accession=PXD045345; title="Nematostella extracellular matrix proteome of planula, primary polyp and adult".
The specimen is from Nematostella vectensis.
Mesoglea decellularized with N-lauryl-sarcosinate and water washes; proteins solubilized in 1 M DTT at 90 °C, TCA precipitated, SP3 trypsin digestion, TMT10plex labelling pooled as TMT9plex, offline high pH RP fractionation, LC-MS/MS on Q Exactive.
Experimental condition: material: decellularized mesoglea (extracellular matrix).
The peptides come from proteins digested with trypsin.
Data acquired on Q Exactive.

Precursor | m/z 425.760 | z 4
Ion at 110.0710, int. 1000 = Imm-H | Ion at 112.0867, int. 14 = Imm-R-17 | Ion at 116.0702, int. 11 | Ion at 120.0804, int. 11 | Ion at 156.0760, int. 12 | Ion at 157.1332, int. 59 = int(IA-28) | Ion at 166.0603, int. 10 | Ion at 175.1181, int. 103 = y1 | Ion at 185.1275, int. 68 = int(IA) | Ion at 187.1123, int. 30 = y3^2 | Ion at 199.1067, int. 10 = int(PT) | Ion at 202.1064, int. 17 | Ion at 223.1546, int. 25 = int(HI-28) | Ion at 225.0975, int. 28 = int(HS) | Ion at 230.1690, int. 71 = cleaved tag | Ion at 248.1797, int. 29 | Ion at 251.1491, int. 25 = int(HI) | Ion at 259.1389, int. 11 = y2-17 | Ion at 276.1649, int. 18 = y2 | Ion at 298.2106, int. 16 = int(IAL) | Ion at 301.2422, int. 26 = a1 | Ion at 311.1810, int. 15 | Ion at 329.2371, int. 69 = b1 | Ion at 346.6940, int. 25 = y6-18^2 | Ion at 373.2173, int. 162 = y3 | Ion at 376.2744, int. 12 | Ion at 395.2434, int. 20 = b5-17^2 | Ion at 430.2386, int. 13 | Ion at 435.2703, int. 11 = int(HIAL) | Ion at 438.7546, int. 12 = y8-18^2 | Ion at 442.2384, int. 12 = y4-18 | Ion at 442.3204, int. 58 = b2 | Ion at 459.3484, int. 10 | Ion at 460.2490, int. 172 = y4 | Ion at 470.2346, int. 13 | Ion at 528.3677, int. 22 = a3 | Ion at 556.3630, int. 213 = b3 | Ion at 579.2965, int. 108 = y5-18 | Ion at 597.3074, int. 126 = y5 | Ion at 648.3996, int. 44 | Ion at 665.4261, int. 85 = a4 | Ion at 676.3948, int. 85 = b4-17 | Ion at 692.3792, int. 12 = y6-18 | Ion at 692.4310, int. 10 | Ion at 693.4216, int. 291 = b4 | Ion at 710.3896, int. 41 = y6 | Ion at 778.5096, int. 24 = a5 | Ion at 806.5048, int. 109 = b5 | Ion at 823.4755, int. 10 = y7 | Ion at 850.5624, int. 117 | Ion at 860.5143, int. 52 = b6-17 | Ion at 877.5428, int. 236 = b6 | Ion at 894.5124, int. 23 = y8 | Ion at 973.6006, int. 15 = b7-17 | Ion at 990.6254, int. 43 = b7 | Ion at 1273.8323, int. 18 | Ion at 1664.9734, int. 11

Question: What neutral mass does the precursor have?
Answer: Using (m/z − 1.00728) × 4, the mass is 1699.011 Da.

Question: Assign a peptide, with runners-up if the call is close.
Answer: (tmt)-VLNHIALLHSPTR
Match confidence: 0.99

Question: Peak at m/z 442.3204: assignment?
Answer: It is b2 at m/z 442.3204: the first 2 residues (VL), charge 1+.

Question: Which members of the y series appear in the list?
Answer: y1, y2, y3, y4, y5, y6, y7 and y8.

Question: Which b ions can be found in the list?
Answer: b1, b2, b3, b4, b5, b6 and b7.

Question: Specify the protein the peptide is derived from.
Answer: Rho GTPase-activating protein 5 (NEMVEDRAFT_v1g240750, A7RUA5), residues 546 to 558.